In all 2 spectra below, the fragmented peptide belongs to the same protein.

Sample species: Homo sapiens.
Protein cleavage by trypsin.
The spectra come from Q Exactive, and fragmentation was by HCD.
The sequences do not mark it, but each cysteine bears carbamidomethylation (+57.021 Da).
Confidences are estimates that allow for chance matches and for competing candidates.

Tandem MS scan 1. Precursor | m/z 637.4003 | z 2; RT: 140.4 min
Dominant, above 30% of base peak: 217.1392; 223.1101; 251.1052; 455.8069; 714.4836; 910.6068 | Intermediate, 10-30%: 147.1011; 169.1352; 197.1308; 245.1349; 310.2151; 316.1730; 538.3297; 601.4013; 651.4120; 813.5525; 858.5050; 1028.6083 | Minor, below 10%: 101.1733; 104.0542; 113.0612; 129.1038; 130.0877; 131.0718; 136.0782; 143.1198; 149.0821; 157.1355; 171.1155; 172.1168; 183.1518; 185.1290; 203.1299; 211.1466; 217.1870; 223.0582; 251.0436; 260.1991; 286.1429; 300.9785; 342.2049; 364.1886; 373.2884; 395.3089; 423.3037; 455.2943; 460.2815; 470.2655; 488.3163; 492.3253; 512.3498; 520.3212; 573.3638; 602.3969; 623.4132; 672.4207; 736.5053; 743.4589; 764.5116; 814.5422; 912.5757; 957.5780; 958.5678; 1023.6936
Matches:
* SYLPVILDIIK: 0.99
Matched peaks:
129.1038 → y1-H2O
130.0877 → y1-NH3
136.0782 → imm Y
169.1352 → internal PV-CO
183.1518 → internal LP-CO
197.1308 → internal PV
211.1466 → internal LP
223.1101 → a2
251.1052 → b2
260.1991 → y2
310.2151 → internal LPV
342.2049 → internal ILD
364.1886 → b3
373.2884 → y3
423.3037 → internal LPVI
455.2943 → internal ILDI
455.8069 → y8++
488.3163 → y4
512.3498 → y9++
538.3297 → internal PVILD
601.4013 → y5
651.4120 → internal PVILDI
714.4836 → y6
813.5525 → y7
910.6068 → y8
1023.6936 → y9

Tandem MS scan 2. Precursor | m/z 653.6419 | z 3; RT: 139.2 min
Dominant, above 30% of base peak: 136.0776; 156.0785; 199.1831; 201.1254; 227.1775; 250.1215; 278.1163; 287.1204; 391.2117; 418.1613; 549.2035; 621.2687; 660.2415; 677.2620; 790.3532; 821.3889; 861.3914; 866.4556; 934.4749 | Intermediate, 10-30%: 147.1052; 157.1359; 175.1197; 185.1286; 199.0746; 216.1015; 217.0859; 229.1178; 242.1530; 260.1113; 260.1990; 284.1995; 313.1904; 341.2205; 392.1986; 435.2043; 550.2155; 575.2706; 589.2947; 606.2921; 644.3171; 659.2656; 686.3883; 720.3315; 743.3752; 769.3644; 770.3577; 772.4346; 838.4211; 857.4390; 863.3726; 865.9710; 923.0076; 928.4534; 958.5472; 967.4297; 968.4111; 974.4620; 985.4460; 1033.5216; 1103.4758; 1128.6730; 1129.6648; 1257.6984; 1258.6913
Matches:
* NYISQYSEIAIQMMMH: 0.99
Matched peaks:
136.0776 → imm Y
156.0785 → y1
250.1215 → a2
278.1163 → b2
287.1204 → y2
313.1904 → internal AIQ
418.1613 → y3
549.2035 → y4
606.2921 → b5
660.2415 → y5-NH3
677.2620 → y5
769.3644 → b6
790.3532 → y6
861.3914 → y7
967.4297 → b8-H2O
968.4111 → b8-NH3
974.4620 → y8
985.4460 → b8

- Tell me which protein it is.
  Prosaposin (PSAP, P07602).

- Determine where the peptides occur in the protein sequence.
  SYLPVILDIIK (112-122), NYISQYSEIAIQMMMH (243-258).

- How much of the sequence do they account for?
  27 of 524 residues covered (5%).